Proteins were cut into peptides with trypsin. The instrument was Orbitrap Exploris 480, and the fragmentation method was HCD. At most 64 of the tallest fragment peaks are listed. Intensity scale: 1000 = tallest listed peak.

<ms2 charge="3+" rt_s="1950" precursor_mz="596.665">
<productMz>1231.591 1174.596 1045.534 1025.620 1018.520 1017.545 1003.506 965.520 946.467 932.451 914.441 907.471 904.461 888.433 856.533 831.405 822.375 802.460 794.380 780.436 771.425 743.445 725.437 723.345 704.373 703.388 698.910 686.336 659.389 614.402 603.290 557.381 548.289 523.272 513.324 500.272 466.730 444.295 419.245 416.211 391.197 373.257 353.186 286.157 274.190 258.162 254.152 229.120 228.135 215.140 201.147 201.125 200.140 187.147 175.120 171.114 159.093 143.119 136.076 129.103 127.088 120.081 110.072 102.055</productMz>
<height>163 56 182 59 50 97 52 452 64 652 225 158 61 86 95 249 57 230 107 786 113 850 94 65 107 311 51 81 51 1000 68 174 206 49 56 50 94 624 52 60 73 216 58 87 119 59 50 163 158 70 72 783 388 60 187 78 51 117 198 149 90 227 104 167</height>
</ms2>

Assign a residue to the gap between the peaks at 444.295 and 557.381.
The interval measures 113.086 and matches leucine or isoleucine (L/I), residue mass 113.084.

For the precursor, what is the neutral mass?
From (m/z − 1.00728) × 3 we get 1786.973 Da.

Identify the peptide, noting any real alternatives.
#1 DIYRPGETLEGLAVVR (99%)

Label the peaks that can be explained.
{"y(1) +R": 175.120, "y(2) +V": 274.190, "y(3) +V": 373.257, "y(4) +A": 444.295, "y(5) +L": 557.381, "y(6) +G": 614.402, "y(7) +E": 743.445, "y(8) +L": 856.533, "y(13)^2": 698.910, "y(14)^2 +Y": 780.436, "b(2) +DI": 229.120, "b(4) +YR": 548.289, "b(7) +PGE": 831.405, "b(7)^2": 416.211, "b(8) +T": 932.451, "b(8)^2": 466.730, "b(9) +L": 1045.534, "b(9)^2": 523.272, "b(11) +EG": 1231.591, "y(7)-H2O": 725.437, "y(14)-H2O^2": 771.425, "b(8)-H2O": 914.441, "a(2)": 201.125, "a(8)": 904.461, "a(9)": 1017.545, "internal-GL-CO": 143.119, "internal-GL": 171.114, "internal-TL-CO": 187.147, "internal-TL": 215.140, "E immonium": 102.055, "Y immonium": 136.076}
Likely interfering peptide: NIYVGNLPFR [z=2] - b(2) 228.135, y(3) 419.245, y(6) 703.388, y(7) 802.460, y(8) 965.520